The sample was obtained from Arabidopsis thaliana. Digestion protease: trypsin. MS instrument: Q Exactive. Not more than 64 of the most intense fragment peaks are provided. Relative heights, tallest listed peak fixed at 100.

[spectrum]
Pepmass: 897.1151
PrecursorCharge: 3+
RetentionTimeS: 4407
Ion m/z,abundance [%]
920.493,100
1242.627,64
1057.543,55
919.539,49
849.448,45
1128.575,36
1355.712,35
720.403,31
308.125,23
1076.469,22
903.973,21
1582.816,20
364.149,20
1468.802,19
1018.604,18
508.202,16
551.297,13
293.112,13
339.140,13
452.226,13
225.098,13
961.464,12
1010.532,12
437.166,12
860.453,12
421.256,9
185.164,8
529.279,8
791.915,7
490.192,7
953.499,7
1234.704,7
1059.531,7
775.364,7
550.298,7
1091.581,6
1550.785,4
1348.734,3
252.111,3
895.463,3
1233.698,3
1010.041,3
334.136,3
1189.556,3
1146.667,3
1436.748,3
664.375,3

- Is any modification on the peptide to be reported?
  None to report.

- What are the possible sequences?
  SGYEAYLVSHNLLNAHAEAVEVFR
Est. probability: 99%
Also possible: -

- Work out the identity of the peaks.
  225.098 (int. SH), 252.111 (int. HN), 293.112 (int. YE), 308.125 (b3), 339.140 (int. SHN), 364.149 (int. YEA), 421.256 (y3), 437.166 (b4), 452.226 (y8-NH3++), 490.192 (b5-H2O), 508.202 (b5), 529.279 (y9++), 550.298 (y4), 720.403 (y6), 791.915 (y14++), 849.448 (y7), 860.453 (y15++), 895.463 (y16-NH3++), 903.973 (y16++), 920.493 (y8), 953.499 (y17++), 1010.041 (y18++), 1057.543 (y9), 1091.581 (y19++), 1128.575 (y10), 1242.627 (y11), 1355.712 (y12), 1468.802 (y13), 1582.816 (y14)

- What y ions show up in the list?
  y3, y4, y6, y7, y8, y9, y10, y11, y12, y13, y14, y15, y16, y17, y18 and y19.

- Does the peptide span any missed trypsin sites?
  There are none.